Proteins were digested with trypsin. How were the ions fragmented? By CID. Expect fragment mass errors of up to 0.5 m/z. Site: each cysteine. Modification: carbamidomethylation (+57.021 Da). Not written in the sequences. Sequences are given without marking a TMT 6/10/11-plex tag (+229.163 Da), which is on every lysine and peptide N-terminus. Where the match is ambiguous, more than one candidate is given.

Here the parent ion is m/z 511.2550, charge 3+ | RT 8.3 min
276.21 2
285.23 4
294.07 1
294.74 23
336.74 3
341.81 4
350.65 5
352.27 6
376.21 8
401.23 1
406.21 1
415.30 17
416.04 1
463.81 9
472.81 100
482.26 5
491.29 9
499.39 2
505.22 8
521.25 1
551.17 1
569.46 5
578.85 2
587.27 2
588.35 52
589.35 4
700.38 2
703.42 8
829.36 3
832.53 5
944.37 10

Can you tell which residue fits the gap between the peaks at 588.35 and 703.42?
Delta = 115.07; match: aspartate (D) (residue mass 115.03).

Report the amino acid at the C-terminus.
Lysine (K)

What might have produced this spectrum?
DHSMEDPDK
Match confidence: confident

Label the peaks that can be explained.
285.23 b(3)^2
294.74 y(3)^2
341.81 b(4)-H2O^2
350.65 b(4)^2
352.27 y(4)^2
376.21 y(1)
415.30 b(5)^2
463.81 b(6)-H2O^2
472.81 b(6)^2
491.29 y(2)
505.22 precursor-H2O^3
588.35 y(3)
589.35 y(3) 13C
700.38 b(4)
703.42 y(4)
829.36 b(5)
832.53 y(5)
944.37 b(6)